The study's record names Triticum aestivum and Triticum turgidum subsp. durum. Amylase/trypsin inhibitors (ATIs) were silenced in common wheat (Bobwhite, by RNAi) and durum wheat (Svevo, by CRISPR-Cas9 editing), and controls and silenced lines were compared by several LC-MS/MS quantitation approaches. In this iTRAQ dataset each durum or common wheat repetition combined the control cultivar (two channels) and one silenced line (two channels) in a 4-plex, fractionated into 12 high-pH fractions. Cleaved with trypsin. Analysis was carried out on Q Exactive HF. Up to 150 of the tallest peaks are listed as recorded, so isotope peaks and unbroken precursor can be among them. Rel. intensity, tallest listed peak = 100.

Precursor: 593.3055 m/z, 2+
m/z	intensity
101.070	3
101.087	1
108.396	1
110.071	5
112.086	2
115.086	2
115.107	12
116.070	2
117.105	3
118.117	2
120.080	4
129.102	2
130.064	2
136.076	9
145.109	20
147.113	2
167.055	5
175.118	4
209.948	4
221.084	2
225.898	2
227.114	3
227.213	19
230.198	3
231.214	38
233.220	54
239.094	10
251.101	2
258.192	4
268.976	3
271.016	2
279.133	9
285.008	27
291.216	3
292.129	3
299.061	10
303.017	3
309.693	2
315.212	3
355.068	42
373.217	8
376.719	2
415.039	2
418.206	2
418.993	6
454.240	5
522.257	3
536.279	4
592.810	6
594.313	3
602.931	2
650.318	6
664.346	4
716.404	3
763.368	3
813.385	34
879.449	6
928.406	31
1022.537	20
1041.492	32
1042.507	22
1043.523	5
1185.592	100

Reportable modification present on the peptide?
Yes: an iTRAQ 4-plex tag on the N-terminus.

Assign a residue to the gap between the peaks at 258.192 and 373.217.
The two peaks differ by 115.025; this matches aspartate (D), residue mass 115.027.

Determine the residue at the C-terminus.
Tyrosine (Y).

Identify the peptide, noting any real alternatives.
(+144.10)-LDYQSRPY
Conf.: 0.98

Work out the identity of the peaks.
- p, 1185.592
- y6, 813.385
- y7, 928.406
- intact tag, 145.109
- reporter ion, 115.107
- Y immonium, 136.076
- y2, 279.133
- b2, 373.217
- y5, 650.318
- b6^2+, 454.240
- b1, 258.192
- b4, 664.346
- b3, 536.279
- Q immonium, 101.070
- a1, 230.198
- reporter ion, 117.105
- y4, 522.257
- y3-17, 418.206
- R-17 immonium, 112.086

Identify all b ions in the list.
b1, b2, b3, b4 and b6.

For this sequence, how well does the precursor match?
Using the theoretical m/z of 593.3047, one obtains an error of +1.4 ppm.

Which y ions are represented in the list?
y2, y4, y5, y6 and y7.

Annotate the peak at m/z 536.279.
The peak at m/z 536.279 comes from b3, that is, the first 3 residues (LDY), charge 1+.